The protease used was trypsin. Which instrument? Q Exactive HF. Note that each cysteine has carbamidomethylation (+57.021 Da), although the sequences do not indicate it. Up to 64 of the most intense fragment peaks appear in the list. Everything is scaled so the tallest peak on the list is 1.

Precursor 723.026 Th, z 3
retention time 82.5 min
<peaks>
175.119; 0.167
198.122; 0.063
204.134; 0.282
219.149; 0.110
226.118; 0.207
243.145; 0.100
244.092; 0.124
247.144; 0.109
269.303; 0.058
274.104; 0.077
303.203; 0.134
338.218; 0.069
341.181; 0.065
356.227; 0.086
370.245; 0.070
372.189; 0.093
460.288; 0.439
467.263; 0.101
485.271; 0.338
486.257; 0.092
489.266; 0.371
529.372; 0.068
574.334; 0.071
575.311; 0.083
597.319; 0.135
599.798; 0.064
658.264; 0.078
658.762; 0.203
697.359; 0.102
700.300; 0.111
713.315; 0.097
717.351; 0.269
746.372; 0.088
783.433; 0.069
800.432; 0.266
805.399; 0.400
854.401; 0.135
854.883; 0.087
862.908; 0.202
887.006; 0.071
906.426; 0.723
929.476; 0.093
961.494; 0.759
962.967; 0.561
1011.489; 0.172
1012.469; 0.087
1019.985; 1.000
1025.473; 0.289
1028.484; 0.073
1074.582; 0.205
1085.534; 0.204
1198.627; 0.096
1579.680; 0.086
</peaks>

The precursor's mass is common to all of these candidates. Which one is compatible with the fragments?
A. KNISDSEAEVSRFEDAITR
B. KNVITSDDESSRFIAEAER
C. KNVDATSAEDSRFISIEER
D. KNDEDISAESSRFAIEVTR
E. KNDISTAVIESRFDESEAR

Option: A; peptide: KNISDSEAEVSRFEDAITR. Matching the b and y ions to the spectrum gives 13 for A, 4 for B, 4 for C, 5 for D and 5 for E.

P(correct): 99%
Explained peaks: y1 = 175.119, b2-NH3 = 226.118, b2 = 243.145, b3-H2O = 338.218, b3 = 356.227, y4 = 460.288, y5 = 575.311, y10(2+) = 597.319, y12(2+) = 697.359, parent-NH3(3+) = 717.351, y14(2+) = 805.399, b15(2+) = 854.401, y15(2+) = 862.908, y16(2+) = 906.426, y17(2+) = 962.967, y18-NH3(2+) = 1011.489, y18(2+) = 1019.985